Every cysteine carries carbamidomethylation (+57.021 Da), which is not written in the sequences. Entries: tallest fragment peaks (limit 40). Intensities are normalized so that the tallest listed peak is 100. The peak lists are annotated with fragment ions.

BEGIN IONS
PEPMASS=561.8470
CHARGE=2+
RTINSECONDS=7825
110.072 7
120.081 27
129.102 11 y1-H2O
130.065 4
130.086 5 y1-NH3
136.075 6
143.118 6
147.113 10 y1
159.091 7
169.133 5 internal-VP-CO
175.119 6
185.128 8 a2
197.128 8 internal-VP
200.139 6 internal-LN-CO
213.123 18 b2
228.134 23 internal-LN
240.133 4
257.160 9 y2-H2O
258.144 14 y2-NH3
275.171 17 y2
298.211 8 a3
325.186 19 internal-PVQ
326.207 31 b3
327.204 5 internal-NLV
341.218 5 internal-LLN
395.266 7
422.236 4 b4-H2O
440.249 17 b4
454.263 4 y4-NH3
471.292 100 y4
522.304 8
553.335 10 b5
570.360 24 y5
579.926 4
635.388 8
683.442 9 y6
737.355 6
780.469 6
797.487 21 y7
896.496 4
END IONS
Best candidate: [+27.9949]-ALLNLVPVQK
How sure: probable, 90%
Close rivals: n/a
Mods: formylation on the N-terminus | Formula: C52H91N13O14 | Error: -1.2 ppm | Explained intensity: 78% | Protein: Band 3 anion transport protein (Slc4a1, P04919) | Location: 344-353 | Species: Mus musculus

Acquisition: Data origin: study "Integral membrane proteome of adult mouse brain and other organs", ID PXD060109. Sample: Mus musculus. Sample details: genotype: wild type; material: lung; extract: integral membrane fraction (carbonate-extracted); time: adult. The digesting enzyme was trypsin.